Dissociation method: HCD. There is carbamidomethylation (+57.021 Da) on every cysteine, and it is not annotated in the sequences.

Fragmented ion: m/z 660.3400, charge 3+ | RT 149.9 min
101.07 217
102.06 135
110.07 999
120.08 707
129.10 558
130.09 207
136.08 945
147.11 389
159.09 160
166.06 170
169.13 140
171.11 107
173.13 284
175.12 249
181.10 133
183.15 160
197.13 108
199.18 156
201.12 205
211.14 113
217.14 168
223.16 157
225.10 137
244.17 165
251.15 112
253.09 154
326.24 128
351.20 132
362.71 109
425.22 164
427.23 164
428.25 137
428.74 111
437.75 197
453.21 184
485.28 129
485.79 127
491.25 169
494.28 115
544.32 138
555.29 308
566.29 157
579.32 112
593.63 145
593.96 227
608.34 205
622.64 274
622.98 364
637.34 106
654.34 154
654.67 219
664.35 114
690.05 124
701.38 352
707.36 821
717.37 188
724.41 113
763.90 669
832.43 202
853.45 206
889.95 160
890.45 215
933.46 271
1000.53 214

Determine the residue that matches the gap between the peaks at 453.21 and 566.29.
Here the gap is 113.08, a match for leucine or isoleucine (L/I) with its residue mass of 113.08.

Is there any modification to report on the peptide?
Yes, list deamidation on N3.

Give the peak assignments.
y1 +R = 175.12, y4 +QIY = 579.32, y11²⁺ = 707.36, y12²⁺ +I = 763.90, y13²⁺ +H = 832.43, y13³⁺ = 555.29, y14²⁺ +N(+0.98) = 889.95, y14³⁺ = 593.63, y15²⁺ +S = 933.46, y15³⁺ = 622.64, b2 +LS = 201.12, b4 +N(+0.98)H = 453.21, b5 +I = 566.29, b8 +SSL = 853.45, b8²⁺ = 427.23, a2 = 173.13, a4 = 425.22, prec-H2O³⁺ = 654.34, prec-NH3³⁺ = 654.67, int. HI-CO = 223.16, int. N(+0.98)H-CO = 225.10, int. HI = 251.15, int. N(+0.98)H = 253.09, imm Q = 101.07, imm E = 102.06, imm H = 110.07, imm F = 120.08, imm Y = 136.08, y14³⁺ iso1 = 593.96, y15³⁺ iso1 = 622.98, y14²⁺ iso1 = 890.45

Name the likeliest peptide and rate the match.
LSN(+0.98)HISSLFREDQIYR
Assignment confidence: confident
Close rivals: -